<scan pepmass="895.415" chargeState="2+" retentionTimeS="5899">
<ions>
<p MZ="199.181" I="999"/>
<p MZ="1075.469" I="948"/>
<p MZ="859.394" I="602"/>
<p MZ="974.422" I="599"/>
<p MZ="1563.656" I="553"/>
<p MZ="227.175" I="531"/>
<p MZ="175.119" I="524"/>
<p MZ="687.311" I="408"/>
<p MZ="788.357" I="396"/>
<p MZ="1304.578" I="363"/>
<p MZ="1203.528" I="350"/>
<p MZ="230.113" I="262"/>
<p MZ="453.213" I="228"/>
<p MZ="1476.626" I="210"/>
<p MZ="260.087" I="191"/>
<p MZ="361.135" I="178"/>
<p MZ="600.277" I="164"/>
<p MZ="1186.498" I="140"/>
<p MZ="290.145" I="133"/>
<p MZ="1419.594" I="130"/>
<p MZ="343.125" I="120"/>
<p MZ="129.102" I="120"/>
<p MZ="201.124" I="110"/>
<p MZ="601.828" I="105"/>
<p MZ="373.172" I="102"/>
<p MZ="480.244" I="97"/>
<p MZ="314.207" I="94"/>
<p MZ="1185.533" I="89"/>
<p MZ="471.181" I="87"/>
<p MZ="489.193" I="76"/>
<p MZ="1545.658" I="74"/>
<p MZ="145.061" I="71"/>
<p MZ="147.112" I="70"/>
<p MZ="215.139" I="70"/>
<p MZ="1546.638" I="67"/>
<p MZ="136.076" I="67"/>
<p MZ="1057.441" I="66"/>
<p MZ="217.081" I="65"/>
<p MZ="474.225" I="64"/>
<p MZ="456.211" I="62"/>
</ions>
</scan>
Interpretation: LLSGDTQTDATSFYDR
Chance of being right: 99%
Competing matches: none found
Modifications: none | Chemical formula: C76H116N20O30 | Calculated monoisotopic mass: 1788.8166 Da | Cleavages seen: 14 of 15 | From protein: Glucosidase 2 subunit beta (PRKCSH, P14314) | Taxon: Homo sapiens | Neutral mass: 1788.815 Da | Order taken from the database: none
Interpreted peaks: 136.076 [immonium Y], 145.061 [int SG], 175.119 [y1], 199.181 [a2], 201.124 [int LS], 217.081 [int DT], 227.175 [b2], 230.113 [int TQ], 260.087 [int SGD], 290.145 [y2], 314.207 [b3], 361.135 [int SGDT], 373.172 [int LSGD], 453.213 [y3], 600.277 [y4], 687.311 [y5], 788.357 [y6], 859.394 [y7], 974.422 [y8], 1075.469 [y9], 1186.498 [y10-17], 1203.528 [y10], 1304.578 [y11], 1419.594 [y12], 1476.626 [y13], 1545.658 [y14-18], 1546.638 [y14-17], 1563.656 [y14]

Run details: The analysed material came from Homo sapiens. Sample details: material: cell line; strain: OVCAR5. Acquired with HCD fragmentation.